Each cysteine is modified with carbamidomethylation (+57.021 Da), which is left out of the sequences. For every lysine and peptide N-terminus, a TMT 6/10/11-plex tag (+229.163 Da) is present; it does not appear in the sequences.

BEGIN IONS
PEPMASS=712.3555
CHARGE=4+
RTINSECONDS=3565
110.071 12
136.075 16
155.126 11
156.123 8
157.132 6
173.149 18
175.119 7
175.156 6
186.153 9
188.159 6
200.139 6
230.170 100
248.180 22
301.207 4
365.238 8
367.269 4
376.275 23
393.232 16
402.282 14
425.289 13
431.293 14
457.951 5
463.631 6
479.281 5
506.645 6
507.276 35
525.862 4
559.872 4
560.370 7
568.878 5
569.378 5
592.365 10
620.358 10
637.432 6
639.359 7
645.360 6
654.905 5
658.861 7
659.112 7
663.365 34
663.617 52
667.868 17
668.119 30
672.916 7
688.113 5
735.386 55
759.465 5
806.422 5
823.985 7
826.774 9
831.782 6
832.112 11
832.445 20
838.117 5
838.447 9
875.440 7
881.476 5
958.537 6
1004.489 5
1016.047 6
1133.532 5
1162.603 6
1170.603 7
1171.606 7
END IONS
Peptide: YNLDAS(+79.97)EEEDS(+79.97)NKKK
Confidence in the match: 99%
Mods: phosphorylation on S6 and phosphorylation on S11
Chemical formula: C105[13C]16H198N24[15N]4O45P2
Precursor error: -1.1 ppm
Explained intensity: 43%
Measured neutral mass: 2845.393 Da
Order taken from the database: S6-D10, N12-K13
Assignments: 136.075 immonium Y | 230.170 tag ion | 365.238 a1 | 367.269 y2²⁺ | 376.275 y1 | 393.232 b1 | 402.282 y4³⁺ | 457.951 y5³⁺ | 479.281 a2 | 507.276 b2 | 592.365 a3 | 620.358 b3 | 637.432 y5-H3PO4²⁺ | 735.386 b4 | 759.465 y7-H3PO4²⁺ | 806.422 b5 | 823.985 y8-H3PO4²⁺ | 875.440 b6-H3PO4 | 1004.489 b7-H3PO4 | 1133.532 b8-H3PO4

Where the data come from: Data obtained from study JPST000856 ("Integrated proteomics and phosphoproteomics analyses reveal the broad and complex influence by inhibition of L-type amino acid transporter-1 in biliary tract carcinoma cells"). Taxonomy: Homo sapiens. The sample: strain: HuCCT1; material: biliary tract cancer cells; extract: IMAC phosphopeptide enrichment. Cleaved with trypsin. Acquired on Q Exactive.